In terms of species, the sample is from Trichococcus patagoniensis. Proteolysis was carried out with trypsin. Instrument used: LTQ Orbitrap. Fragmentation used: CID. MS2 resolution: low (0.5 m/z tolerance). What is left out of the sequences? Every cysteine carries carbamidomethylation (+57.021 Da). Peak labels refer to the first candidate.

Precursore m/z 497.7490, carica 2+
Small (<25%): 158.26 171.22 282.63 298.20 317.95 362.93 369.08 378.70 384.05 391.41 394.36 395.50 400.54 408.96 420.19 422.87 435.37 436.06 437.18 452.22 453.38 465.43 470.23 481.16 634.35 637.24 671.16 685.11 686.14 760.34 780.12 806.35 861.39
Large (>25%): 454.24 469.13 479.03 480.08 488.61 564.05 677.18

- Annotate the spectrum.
  435.37 y3, 564.05 y4, 282.63 y4 2+, 677.18 y5, 806.35 y6, 454.24 y7 2+, 317.95 b3, 488.61 precursor-H2O 2+

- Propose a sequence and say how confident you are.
  - STEIEIM[+15.9949]R (prob. 99%)

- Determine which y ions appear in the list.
  y3, y4, y5, y6 and y7.

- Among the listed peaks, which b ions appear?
  b3.

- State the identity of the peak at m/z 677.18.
  What appears at m/z 677.18 is y5, namely the last 5 residues (IEIMR), charge 1+.